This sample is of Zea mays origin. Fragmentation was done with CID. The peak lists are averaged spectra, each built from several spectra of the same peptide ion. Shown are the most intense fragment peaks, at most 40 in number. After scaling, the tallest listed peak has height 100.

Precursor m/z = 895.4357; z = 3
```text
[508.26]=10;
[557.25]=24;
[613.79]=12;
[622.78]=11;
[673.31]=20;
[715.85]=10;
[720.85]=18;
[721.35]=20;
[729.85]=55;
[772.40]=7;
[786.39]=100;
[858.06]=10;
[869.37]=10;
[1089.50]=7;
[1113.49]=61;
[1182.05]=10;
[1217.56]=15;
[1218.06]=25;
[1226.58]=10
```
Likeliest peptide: IHAWVQEHGGETILPFSC(cam)AFEQK (prob. 90%)
Monoisotopic mass: 2683.2853 Da | Intensity explained: 92%
Fragment ions:
mz,ion
869.37,y7
1113.49,y9
557.25,y9++
1226.58,y10
613.79,y10++
720.85,y12++
1182.05,y20++
1217.56,y21++
508.26,b4
622.78,b11++
673.31,b12++
729.85,b13++
786.39,b14++
721.35,y12++ isotope
1218.06,y21++ isotope